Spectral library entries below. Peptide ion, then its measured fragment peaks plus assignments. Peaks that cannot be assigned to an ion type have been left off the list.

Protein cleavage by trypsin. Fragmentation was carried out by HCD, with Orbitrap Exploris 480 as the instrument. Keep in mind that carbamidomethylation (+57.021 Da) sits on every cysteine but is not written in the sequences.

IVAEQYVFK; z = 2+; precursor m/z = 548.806
120.081 0.06 "immonium F"
129.102 0.07 "y1-18"
130.086 0.04 "y1-17"
136.077 0.05 "immonium Y"
143.118 0.05 "int. VA-28"
147.113 0.11 "y1"
171.113 0.04 "int. VA"
173.092 0.02 "int. AE-28"
185.165 1.00 "a2"
201.088 0.06 "int. AE"
213.160 0.29 "b2"
235.144 0.02 "int. YV-28"
258.108 0.04 "int. EQ"
263.139 0.03 "int. YV"
264.136 0.02 "int. QY-28"
276.170 0.02 "y2-18"
284.197 0.02 "b3"
292.129 0.04 "int. QY"
294.181 0.15 "y2"
329.146 0.26 "int. AEQ"
391.200 0.05 "int. QYV"
393.250 0.12 "y3"
403.163 0.03 "int. EQY-18"
421.174 0.04 "int. EQY"
428.215 0.03 "int. VAEQ"
492.207 0.21 "int. AEQY"
556.312 0.10 "y4"
667.350 0.06 "y5-17"
684.374 0.08 "y5"
795.407 0.02 "y6-18"
813.416 0.12 "y6"
884.451 0.74 "y7"
983.519 0.19 "y8"
Match probability: 99%

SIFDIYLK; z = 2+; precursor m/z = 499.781
120.081 0.12 "immonium F"
129.102 0.14 "y1-18"
130.086 0.08 "y1-17"
136.076 1.00 "immonium Y"
147.113 0.22 "y1"
173.128 0.03 "a2"
201.123 0.20 "b2"
242.187 0.04 "y2-18"
260.197 0.25 "y2"
330.182 0.02 "b3-18"
348.190 0.10 "b3"
376.186 0.02 "int. IFD"
445.207 0.03 "b4-18"
463.219 0.20 "b4"
558.290 0.02 "b5-18"
576.301 0.03 "b5"
739.361 0.02 "b6"
Match probability: 90%
Alternative assignments: ISFDIYLK (confidence 5%)

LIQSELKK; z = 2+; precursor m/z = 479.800
129.102 0.35 "y1-18"
130.086 0.06 "y1-17"
147.113 0.10 "y1"
198.089 0.02 "int. QS-18"
199.180 1.00 "a2"
216.099 0.03 "int. QS"
227.175 0.17 "b2"
242.151 0.05 "int. IQ"
242.186 0.06 "int. LK"
275.206 0.10 "y2"
327.130 0.03 "int. QSE-18"
345.138 0.07 "int. QSE"
357.712 0.07 "y6-18^2+"
358.204 0.14 "y6-17^2+"
366.718 0.03 "y6^2+"
388.295 0.07 "y3"
423.257 0.12 "y7^2+"
458.226 0.06 "int. IQSE"
517.335 0.04 "y4"
604.366 0.27 "y5"
714.415 0.19 "y6-18"
715.399 0.33 "y6-17"
732.426 0.63 "y6"
845.506 0.19 "y7"
Match probability: 99%

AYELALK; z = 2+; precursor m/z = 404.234
129.102 0.26 "y1-18"
130.086 0.09 "y1-17"
136.076 1.00 "immonium Y"
147.113 0.15 "y1"
207.113 0.19 "a2"
235.108 0.07 "b2"
260.197 0.08 "y2"
296.159 0.02 "int. ELA-18"
314.171 0.12 "int. ELA"
331.234 0.08 "y3"
364.152 0.02 "b3"
444.319 0.05 "y4"
555.348 0.03 "y5-18"
573.360 0.10 "y5"
Match probability: 90%

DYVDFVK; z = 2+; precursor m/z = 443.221
120.081 0.24 "immonium F"
129.102 0.12 "y1-18"
130.086 0.12 "y1-17"
136.076 0.32 "immonium Y"
147.113 0.26 "y1"
215.103 0.05 "int. VD"
228.171 0.02 "y2-18"
235.110 0.04 "int. DF-28"
246.181 0.15 "y2"
251.103 1.00 "a2"
261.088 0.03 "b2-18"
263.103 0.09 "int. DF"
279.098 0.09 "b2"
362.171 0.24 "int. VDF"
393.250 0.12 "y3"
461.239 0.03 "int. VDFV"
508.276 0.21 "y4"
607.345 0.37 "y5"
Match probability: 95%